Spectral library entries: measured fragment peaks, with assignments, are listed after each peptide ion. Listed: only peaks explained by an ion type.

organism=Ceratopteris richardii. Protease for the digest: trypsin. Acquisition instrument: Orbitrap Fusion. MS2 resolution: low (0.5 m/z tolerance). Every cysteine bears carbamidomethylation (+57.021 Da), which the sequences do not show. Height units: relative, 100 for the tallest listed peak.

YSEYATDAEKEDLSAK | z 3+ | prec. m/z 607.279
223.19 4 a_2
233.13 3 b_2-H2O
251.07 7 b_2
362.18 5 b_3-H2O
380.17 3 b_3
418.23 4 y_4
495.91 5 y_9²⁺
543.18 3 b_4
595.58 9 y_11-NH3²⁺
639.56 28 y_12²⁺
721.00 48 y_13²⁺
785.53 100 y_14²⁺
790.35 3 y_7
829.03 46 y_15²⁺
Chance of being right: 0.99

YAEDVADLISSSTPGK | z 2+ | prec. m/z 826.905
301.22 30 y_3
402.23 16 y_4
576.32 36 y_6
578.33 18 b_5
663.32 100 y_7
664.21 19 y_7 13C
764.39 18 b_7
776.39 47 y_8
817.77 18 prec-H2O²⁺
877.42 21 b_8
889.41 14 y_9
990.43 49 b_9
991.40 23 b_9 13C
1004.54 40 y_10
1005.47 23 y_10 13C
1075.51 77 y_11
1076.54 29 y_11 13C
1174.69 15 y_12
1233.61 13 b_12-H2O
1251.49 13 b_12
1334.51 39 b_13-H2O
1335.54 24 b_13-H2O 13C
1352.55 23 b_13
Chance of being right: 0.99